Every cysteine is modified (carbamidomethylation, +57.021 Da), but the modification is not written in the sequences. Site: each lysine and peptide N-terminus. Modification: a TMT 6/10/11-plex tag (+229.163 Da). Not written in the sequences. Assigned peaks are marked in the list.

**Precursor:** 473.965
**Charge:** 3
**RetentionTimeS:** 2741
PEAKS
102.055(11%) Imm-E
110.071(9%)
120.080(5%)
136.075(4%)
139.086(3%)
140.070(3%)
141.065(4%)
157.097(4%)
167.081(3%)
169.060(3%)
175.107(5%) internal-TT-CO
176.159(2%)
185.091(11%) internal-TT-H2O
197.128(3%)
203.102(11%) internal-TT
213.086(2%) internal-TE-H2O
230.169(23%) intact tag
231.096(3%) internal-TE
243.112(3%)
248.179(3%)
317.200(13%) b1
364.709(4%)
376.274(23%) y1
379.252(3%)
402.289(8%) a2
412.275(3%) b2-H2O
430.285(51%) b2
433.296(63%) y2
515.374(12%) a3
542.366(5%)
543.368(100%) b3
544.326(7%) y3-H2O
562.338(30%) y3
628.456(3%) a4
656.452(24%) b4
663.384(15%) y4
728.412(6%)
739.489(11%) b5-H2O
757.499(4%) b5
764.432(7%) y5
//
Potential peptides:
#1 SLLITTEGK: 99%
Modifications: only the fixed ones
Monoisotopic mass: 1418.8750 Da
Intensity explained: 87%
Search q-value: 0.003
Protein match: Protein RCC2 (RCC2, Q9P258)
Organism: Homo sapiens
Measured neutral mass: 1418.873 Da
Specificity: one end was not made by the enzyme
Stretches of unproven order: none

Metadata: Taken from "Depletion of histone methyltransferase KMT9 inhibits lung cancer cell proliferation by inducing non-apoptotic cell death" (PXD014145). Species of origin: Homo sapiens. The sample: strain: A549; material: cells; time: 3 days after transfection; medium: DMEM with 10% fetal calf serum; mixed conditions: siControl and siKMT9alpha knock-down, 4 replicates each. Proteins were digested with trypsin. Spectra were recorded on Q Exactive using HCD fragmentation.